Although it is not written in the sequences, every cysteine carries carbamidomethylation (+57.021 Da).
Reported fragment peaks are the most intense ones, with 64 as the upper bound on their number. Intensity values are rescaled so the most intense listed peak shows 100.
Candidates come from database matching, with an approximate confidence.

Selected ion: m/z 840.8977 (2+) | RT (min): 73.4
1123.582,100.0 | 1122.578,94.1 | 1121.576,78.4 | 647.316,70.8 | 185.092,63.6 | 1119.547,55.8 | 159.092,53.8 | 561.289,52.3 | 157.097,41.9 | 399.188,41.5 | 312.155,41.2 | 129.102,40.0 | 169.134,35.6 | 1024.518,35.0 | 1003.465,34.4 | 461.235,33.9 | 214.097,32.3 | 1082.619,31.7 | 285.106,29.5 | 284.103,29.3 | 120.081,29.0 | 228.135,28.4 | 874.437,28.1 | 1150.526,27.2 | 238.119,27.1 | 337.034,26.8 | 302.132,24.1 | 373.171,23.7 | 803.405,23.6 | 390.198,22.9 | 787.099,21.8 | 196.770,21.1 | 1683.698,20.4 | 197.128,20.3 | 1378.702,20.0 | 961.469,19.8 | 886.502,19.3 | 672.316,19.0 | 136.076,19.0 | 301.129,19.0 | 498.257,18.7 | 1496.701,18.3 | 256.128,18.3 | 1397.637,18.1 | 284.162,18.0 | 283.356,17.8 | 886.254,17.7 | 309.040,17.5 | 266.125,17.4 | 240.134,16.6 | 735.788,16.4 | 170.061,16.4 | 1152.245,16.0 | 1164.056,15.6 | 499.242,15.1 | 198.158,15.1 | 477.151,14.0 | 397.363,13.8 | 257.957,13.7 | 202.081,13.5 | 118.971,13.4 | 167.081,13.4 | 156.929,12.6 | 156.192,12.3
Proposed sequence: SPVDYGTSAGVWAQDK (0.99)
Elemental formula: C74H109N19O26
Calculated mass: 1679.7791 Da
Precursor mass error: +1.0 ppm
Bonds covered: 10 of 15
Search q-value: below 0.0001
Neutral mass: 1679.781 Da
Stretches of unproven order: S1-P2, G6-T7, G10-V11, Q14-K16
Peaks accounted for: 129.102 (y1-H2O) | 136.076 (immonium Y) | 157.097 (a2) | 159.092 (immonium W) | 167.081 (b2-H2O) | 185.092 (b2) | 228.135 (internal AGV) | 284.162 (b3) | 312.155 (internal PVD) | 373.171 (y3-NH3) | 390.198 (y3) | 399.188 (b4) | 461.235 (y4) | 647.316 (y5) | 803.405 (y7) | 874.437 (y8) | 961.469 (y9) | 1119.547 (y11) | 1397.637 (y13) | 1496.701 (y14)

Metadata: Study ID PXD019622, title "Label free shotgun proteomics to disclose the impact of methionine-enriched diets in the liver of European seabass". The sample comes from Dicentrarchus labrax. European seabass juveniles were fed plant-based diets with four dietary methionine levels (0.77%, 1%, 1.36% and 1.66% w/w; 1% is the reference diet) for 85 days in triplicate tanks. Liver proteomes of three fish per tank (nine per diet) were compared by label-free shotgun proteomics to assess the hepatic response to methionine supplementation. Sample details: material: liver; time: 85 days of feeding. The sample was digested using trypsin. Instrument = Q Exactive.